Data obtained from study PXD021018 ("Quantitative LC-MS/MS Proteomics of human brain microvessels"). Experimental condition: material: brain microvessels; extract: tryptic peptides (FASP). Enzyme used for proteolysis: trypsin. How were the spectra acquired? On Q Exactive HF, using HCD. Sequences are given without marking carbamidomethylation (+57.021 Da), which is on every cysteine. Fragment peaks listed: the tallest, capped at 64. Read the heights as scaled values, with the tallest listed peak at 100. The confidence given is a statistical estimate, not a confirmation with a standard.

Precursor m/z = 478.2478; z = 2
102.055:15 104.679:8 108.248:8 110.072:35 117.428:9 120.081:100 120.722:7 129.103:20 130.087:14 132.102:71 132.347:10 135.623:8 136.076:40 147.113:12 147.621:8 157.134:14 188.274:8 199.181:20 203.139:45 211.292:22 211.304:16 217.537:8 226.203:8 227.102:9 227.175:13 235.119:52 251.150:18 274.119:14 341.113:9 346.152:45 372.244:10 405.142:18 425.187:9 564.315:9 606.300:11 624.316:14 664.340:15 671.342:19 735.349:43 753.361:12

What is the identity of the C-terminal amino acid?
Residue: leucine or isoleucine (L/I).

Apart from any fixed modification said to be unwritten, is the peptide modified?
None to report.

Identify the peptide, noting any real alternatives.
HPELFEAL [fairly confident, 95%]

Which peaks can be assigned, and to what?
102.055 is imm(E); 110.072 is imm(H); 120.081 is imm(F); 132.102 is y1; 203.139 is y2; 227.102 is internal PE; 235.119 is b2; 346.152 is b3-18; 606.300 is b5-18; 624.316 is b5; 735.349 is b6-18; 753.361 is b6

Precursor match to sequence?
0.0 ppm, based on a calculated m/z of 478.2478.